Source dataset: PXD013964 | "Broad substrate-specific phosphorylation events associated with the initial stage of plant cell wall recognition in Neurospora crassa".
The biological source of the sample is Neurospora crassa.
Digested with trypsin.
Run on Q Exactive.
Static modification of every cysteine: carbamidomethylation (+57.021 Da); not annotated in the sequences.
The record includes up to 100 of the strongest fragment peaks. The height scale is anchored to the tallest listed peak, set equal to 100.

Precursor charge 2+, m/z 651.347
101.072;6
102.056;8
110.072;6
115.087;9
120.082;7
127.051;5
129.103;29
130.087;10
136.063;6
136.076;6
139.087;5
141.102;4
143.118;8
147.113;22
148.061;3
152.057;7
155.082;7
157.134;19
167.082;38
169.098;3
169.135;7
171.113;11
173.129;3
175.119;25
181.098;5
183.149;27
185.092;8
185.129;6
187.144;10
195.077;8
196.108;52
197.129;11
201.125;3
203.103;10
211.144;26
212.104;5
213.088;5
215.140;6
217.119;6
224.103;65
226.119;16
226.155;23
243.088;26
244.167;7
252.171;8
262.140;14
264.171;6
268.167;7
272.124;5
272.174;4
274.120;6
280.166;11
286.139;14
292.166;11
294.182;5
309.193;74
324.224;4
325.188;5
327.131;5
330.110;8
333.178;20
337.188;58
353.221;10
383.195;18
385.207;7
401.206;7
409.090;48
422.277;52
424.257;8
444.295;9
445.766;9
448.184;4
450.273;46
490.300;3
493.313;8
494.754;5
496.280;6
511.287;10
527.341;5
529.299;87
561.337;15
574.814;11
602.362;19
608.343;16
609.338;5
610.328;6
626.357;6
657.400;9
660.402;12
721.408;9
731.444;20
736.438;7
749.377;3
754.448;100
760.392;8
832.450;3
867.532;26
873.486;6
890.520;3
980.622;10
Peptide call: GS[Phospho]PIIPKPVADK
Posterior probability: 0.99
Competing matches: nothing close
Chemical formula: C56H97N14O19P
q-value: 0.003
Source protein: 2-isopropylmalate synthase (leu-4, Q7SFM2)
Species: Neurospora crassa
Order taken from the database: G1-P3, P8-V9
Peaks accounted for:
y7 754.448
y5 529.299
b3-H3PO4 224.103
b4-H3PO4 337.188
internal PKPV 422.277
b5-H3PO4 450.273
y1-H2O 129.103
y8 867.532
y1 147.113
y3 333.178
p-H3PO4++ 602.362
internal PVAD 383.195
internal PKPVAD 608.343
internal VAD 286.139
y2 262.140
y5-H2O 511.287
y1-NH3 130.087
y9 980.622
y6 657.400
internal PKPVA 493.313
internal PVA 268.167
y7-H2O 736.438
b2-H3PO4 127.051